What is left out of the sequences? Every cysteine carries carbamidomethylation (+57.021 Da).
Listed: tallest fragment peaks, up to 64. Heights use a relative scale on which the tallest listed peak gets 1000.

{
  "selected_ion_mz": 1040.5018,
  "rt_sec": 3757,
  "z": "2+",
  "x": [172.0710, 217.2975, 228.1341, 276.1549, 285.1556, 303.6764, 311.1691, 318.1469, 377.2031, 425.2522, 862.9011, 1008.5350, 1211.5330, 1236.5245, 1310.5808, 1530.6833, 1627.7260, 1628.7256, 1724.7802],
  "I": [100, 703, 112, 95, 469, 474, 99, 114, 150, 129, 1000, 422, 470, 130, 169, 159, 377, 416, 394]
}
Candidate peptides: {"LNGAPPGYVGYEEGGELTEK": "probable, 90%"}
Backbone bonds with an ion: 8 of 19; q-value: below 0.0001; Organism: Streptococcus mutans; Measured neutral mass: 2078.989 Da
Ions assigned: 172.0710 [NG internal], 228.1341 [b2], 276.1549 [y2], 285.1556 [b3], 377.2031 [y3], 862.9011 [y16++], 1211.5330 [y11], 1530.6833 [y14], 1627.7260 [y15], 1628.7256 [y15 M+1], 1724.7802 [y16]

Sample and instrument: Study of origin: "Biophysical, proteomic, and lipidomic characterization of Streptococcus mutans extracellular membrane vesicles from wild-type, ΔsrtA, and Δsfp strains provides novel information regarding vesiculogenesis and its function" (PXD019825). The specimen is from Streptococcus mutans serotype C. enzyme=trypsin. The instrument used was Q Exactive HF.